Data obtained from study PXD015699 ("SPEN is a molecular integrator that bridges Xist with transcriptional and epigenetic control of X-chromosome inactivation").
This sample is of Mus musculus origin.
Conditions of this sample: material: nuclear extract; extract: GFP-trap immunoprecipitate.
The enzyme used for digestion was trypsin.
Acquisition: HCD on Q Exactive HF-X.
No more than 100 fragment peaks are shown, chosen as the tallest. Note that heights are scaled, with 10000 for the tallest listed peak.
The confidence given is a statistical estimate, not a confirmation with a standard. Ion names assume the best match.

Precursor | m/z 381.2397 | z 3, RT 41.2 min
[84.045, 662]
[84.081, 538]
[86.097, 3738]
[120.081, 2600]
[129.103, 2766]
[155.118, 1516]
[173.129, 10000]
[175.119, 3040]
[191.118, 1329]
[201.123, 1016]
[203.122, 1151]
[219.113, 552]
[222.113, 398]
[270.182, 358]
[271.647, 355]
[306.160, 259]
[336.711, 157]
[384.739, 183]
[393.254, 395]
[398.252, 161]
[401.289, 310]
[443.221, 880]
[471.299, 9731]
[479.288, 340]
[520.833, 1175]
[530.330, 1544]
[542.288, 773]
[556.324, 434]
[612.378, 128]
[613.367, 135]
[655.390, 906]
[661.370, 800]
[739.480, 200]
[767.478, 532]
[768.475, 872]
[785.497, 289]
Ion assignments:
* 175.119 = y1 +R
* 336.711 = y5^2
* 785.497 = y6 +I
* 393.254 = y6^2
* 471.299 = y8^2 +GV
* 520.833 = y9^2 +V
* 201.123 = b2 +TV
* 556.324 = y4-NH3
* 655.390 = y5-NH3
* 768.475 = y6-NH3
* 384.739 = y6-NH3^2
* 173.129 = a2
* 270.182 = internal-GVI
* 84.045 = imm. E-H2O
* 86.097 = imm. L/I
Peptide: TVGVIVRLER
Confidence in the match: confident, 99%
Explained intensity: 66%
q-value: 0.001